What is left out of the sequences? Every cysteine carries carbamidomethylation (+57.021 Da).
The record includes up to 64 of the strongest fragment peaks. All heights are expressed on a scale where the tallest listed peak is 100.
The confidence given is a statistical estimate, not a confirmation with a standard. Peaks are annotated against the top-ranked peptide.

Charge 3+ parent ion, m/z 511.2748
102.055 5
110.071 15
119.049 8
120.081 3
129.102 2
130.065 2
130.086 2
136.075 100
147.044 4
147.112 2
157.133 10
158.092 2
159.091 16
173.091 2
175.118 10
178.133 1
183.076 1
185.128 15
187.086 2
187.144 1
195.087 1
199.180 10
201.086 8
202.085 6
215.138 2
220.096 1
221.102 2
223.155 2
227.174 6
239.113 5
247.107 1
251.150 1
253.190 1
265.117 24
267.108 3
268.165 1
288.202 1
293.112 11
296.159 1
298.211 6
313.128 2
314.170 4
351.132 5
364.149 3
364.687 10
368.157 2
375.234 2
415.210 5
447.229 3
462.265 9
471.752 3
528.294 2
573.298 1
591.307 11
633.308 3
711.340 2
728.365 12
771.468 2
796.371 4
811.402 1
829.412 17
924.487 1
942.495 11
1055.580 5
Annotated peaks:
y1 +R: 175.118
y2 +I: 288.202
y3 +S: 375.234
y4 +S: 462.265
y5 +E: 591.307
y5^2: 296.159
y6 +H: 728.365
y6^2: 364.687
y7 +T: 829.412
y7^2: 415.210
y8 +L: 942.495
y8^2: 471.752
y9 +L: 1055.580
y9^2: 528.294
b2 +YE: 293.112
b3 +A: 364.149
y1-NH3: 158.092
y5-H2O: 573.298
y6-NH3: 711.340
y7-H2O: 811.402
y8-H2O: 924.487
a2: 265.117
int AL-CO: 157.133
int EA-CO: 173.091
int EA-H2O: 183.076
int AL: 185.128
int LT-CO: 187.144
int LL-CO: 199.180
int EA: 201.086
int LT: 215.138
int TH-H2O: 221.102
int LL: 227.174
int TH: 239.113
int HE: 267.108
int ALL: 298.211
int EAL: 314.170
int THE: 368.157
E immonium: 102.055
H immonium: 110.071
Y immonium: 136.075
Ranked matches:
#1 YEALLLTHESSIR | 99%
Mass error: -1.1 ppm
Backbone bonds with an ion: 11 of 12
From protein: Fibrinogen gamma chain (Fgg, P02680)
Organism: Rattus norvegicus
Neutral mass: 1530.803 Da
Stretches of unproven order: Y1-E2

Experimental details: Organism(s): Rattus norvegicus. Protease used: trypsin.